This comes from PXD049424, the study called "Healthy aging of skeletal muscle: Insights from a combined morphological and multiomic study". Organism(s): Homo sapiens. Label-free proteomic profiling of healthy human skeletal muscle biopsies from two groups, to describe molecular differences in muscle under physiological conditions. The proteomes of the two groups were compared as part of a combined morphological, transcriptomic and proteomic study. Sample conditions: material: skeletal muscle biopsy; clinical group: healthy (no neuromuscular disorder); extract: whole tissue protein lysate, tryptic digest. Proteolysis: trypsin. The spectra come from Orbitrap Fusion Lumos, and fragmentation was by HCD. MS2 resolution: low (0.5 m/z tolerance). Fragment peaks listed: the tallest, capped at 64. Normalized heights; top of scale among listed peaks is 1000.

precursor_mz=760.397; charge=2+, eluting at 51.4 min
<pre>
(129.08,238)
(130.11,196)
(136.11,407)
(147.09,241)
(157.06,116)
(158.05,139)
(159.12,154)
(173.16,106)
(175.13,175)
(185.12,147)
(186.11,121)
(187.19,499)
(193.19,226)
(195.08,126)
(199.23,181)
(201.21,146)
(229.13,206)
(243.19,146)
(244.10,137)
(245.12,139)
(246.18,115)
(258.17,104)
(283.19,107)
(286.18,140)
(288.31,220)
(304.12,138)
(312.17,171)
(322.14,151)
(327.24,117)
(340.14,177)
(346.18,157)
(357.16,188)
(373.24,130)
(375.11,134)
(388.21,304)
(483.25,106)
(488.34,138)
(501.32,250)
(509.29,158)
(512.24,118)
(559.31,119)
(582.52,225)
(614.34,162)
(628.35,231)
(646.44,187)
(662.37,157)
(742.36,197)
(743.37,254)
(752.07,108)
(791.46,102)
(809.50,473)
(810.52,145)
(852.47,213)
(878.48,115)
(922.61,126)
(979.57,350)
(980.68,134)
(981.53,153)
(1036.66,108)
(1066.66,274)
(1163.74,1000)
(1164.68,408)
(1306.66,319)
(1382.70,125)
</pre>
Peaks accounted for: 175.13 (y1), 488.34 (y4), 559.31 (y5), 646.44 (y6), 809.50 (y7), 922.61 (y8), 979.57 (y9), 1066.66 (y10), 1163.74 (y11), 582.52 (y11(2+)), 129.08 (b2), 186.11 (b3), 243.19 (b4), 357.16 (b5), 157.06 (y1-H2O), 791.46 (y7-H2O), 340.14 (b5-NH3), 158.05 (a3 or y1-NH3), 136.11 (imm Y), 810.52 (y7+i), 980.68 (y9+i), 1164.68 (y11+i)
Match: AGGGNPSGIYSAIISR
Probability correct: 99%
Molecular formula: C65H106N20O22 | Bond coverage: 12 of 15 | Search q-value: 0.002 | Taxon: Homo sapiens | Residues the ladder does not order: A1-G2, I13-S15